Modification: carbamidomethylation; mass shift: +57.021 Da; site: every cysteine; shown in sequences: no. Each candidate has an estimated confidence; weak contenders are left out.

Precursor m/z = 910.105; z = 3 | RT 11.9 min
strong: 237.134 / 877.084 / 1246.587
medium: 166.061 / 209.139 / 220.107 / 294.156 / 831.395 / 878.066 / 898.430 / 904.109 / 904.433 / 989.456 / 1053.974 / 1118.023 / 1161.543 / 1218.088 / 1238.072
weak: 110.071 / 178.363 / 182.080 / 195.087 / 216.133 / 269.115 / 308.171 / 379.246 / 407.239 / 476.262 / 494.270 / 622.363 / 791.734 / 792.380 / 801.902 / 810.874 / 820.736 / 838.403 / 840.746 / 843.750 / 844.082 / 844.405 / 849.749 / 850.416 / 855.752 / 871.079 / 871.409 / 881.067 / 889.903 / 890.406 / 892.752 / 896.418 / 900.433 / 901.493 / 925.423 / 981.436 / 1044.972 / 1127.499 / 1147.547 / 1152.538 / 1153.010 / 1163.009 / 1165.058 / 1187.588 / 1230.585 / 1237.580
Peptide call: unidentified
Neutral mass: 2727.293 Da

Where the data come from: Species of origin: Homo sapiens. Recorded for this sample: material: sperm; extract: acid-extracted protamines, gel bands of protamine 1 and 2. For digestion, chymotrypsin was used. Note that the instrument was Orbitrap Fusion Lumos.